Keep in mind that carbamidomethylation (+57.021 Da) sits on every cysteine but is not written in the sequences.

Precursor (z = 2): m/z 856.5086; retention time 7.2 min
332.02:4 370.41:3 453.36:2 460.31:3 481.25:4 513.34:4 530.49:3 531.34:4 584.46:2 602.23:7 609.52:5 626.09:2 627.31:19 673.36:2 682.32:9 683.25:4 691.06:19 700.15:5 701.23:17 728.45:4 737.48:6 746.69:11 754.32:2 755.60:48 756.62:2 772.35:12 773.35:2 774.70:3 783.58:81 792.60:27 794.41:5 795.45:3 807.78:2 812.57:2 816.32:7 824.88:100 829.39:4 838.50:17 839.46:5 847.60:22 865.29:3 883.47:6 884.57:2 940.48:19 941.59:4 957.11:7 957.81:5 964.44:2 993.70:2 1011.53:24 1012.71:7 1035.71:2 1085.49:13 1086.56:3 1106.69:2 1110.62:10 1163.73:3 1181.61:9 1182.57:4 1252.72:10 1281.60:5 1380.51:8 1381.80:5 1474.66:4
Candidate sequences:
* SDEKAAVAGKKPVVGKK (confident)
Modified residues: none; Elemental formula: C75H134N22O23; Monoisotopic mass: 1710.9992 Da; Precursor error: +2.0 ppm; Backbone bonds with an ion: 10 of 16; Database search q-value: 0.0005; Protein: Large ribosomal subunit protein uL4 (RPL4, P36578); Location: 365-381; Measured neutral mass: 1711.003 Da
Peak identities: 627.31: y6, 883.47: y8, 940.48: y9, 1011.53: y10, 1110.62: y11, 1181.61: y12, 1252.72: y13, 602.23: b6, 701.23: b7, 772.35: b8, 829.39: b9, 1085.49: b11, 1182.57: b12, 1281.60: b13, 783.58: b16 2+, 737.48: y7-H2O, 754.32: b8-H2O, 673.36: a7, 691.06: y14 2+ or b14 2+, 755.60: y15 2+ or y7, 847.60: precursor-H2O 2+, 773.35: b8 isotope, 884.57: y8 isotope, 941.59: y9 isotope, 1012.71: y10 isotope, 1086.56: b11 isotope

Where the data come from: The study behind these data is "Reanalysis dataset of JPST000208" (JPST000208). The material is from Homo sapiens. Conditions of this sample: material: cultured cells; health: colorectal cancer; mixed cell lines: SW480 (non-metastatic) and SW620 (metastatic). The sample was digested using trypsin. Data were collected on LTQ Orbitrap Velos. Fragments were measured at unit resolution, so match them within 0.5 m/z.